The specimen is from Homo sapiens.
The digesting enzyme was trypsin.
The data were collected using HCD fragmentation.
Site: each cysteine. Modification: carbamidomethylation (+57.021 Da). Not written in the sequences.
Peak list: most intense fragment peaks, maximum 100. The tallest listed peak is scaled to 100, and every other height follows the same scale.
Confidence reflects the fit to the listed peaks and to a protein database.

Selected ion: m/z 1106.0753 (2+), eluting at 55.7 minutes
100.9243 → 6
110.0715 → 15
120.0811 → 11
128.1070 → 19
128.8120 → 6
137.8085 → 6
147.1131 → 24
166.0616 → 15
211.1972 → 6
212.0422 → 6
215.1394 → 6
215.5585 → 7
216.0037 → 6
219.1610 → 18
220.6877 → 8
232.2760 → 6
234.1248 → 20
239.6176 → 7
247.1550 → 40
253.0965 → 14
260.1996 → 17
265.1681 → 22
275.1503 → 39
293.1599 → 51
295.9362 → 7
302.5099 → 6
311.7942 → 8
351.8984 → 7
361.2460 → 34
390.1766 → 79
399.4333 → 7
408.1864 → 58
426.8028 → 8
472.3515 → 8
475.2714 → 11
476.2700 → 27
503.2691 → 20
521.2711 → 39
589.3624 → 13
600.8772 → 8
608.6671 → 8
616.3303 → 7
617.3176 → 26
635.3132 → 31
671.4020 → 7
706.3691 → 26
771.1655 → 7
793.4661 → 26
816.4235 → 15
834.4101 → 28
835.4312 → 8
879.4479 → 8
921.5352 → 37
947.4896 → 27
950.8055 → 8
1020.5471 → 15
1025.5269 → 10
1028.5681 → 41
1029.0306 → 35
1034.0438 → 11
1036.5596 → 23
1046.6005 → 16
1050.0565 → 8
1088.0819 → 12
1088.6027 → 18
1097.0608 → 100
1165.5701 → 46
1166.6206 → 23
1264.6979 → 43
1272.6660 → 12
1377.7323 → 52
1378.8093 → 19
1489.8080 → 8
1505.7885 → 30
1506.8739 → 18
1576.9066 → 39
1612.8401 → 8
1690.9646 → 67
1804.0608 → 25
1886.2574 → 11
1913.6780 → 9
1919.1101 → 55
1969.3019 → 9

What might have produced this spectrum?
1) (+42.01)-LHDINAQLVEDQGFLDTLK (confidence 0.99)

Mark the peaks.
Imm-H 110.0715, Imm-F 120.0811, a1 128.1070, y1 147.1131, internal TL 215.1394, y2 260.1996, a2 265.1681, b2-H2O 275.1503, b2 293.1599, y3 361.2460, b3-H2O 390.1766, b3 408.1864, y4 476.2700, b4-H2O 503.2691, b4 521.2711, y5 589.3624, b5 635.3132, b7 834.4101, b8 947.4896, b9-H2O 1028.5681, prec-H2O^2 1097.0608, y10 1165.5701, y12 1377.7323, y13 1505.7885